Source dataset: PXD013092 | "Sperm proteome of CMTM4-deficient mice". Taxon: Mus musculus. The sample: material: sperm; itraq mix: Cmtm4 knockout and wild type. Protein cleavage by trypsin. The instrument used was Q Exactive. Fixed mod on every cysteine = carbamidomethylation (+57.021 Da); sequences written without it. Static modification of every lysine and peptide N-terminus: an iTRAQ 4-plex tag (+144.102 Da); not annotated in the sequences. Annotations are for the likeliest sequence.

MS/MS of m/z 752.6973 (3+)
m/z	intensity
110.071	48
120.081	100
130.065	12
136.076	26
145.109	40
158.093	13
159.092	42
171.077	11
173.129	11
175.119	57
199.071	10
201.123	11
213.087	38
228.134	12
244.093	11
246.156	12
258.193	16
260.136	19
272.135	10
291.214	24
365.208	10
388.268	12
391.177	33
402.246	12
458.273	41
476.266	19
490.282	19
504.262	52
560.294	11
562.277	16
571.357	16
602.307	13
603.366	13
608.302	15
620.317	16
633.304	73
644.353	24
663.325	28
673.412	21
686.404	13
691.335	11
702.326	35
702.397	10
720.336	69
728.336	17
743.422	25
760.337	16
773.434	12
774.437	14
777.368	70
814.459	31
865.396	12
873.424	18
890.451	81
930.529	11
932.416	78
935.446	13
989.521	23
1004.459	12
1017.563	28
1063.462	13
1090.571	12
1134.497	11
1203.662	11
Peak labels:
175.119	y1
402.246	y3
562.277	y4
663.325	y5
777.368	y6
890.451	y7
989.521	y8
1090.571	y9
260.136	b1
391.177	b2
504.262	b3
633.304	b4
720.336	b5
932.416	b7
158.093	y1-NH3
272.135	y2-NH3
760.337	y6-NH3
873.424	y7-NH3
702.326	b5-H2O
476.266	a3
173.129	int. TV-CO
201.123	int. TV
213.087	int. PD
228.134	int. LN
120.081	imm F
145.109	cleaved tag
Best hit: DMLESPDFSTVLNTCLNR (near certain, 99%)
Modifications: only the fixed ones
Calculated monoisotopic mass: 2255.0684 Da
Precursor mass error: +0.7 ppm
Explained intensity: 58%
Cleavages seen: 14 of 17
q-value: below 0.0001
From protein: Peroxisomal biogenesis factor 3 (Pex3, Q9QXY9)
Measured neutral mass: 2255.070 Da